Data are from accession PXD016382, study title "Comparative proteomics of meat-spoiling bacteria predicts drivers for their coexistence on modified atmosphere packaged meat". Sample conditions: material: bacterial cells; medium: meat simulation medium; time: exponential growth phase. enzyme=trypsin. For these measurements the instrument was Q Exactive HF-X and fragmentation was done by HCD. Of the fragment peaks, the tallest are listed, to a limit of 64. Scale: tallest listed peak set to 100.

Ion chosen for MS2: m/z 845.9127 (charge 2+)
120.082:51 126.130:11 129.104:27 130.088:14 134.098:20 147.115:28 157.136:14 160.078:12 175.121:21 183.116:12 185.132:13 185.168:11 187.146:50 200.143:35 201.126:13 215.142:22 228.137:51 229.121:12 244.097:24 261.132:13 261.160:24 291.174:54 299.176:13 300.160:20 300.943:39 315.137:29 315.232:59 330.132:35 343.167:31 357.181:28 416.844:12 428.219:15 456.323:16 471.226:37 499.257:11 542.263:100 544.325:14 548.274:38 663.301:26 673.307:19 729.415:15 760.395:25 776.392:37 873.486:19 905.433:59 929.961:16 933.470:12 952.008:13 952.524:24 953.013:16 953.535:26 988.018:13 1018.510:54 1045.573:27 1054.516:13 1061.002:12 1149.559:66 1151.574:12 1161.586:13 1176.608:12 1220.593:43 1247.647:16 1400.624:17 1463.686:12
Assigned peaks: 129.104: y(1)-H2O, 130.088: y(1)-NH3, 147.115: y(1), 200.143: a(2), 201.126: internal ID-CO, 228.137: b(2), 229.121: internal ID, 244.097: internal DQ, 261.160: y(2), 315.137: internal DQA, 343.167: b(3), 357.181: internal IDQ, 428.219: internal IDQA, 471.226: b(4), 542.263: b(5), 548.274: y(5), 663.301: y(6), 673.307: b(6), 776.392: y(7), 905.433: y(8), 1018.510: y(9), 1149.559: y(10), 1220.593: y(11), 1463.686: y(13)
Hits:
1) [Carbamyl]-AIDQAMIELDGTENK (0.85)
Mods: carbamylation on the N-terminus | Molecular formula: C69H115N19O28S | Mass error: +13.5 ppm | Explained intensity: 50% | Backbone bonds with an ion: 11 of 14 | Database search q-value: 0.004 | Observed mass: 1689.811 Da | Residues whose order the peaks leave open: A1-I2, G11-E13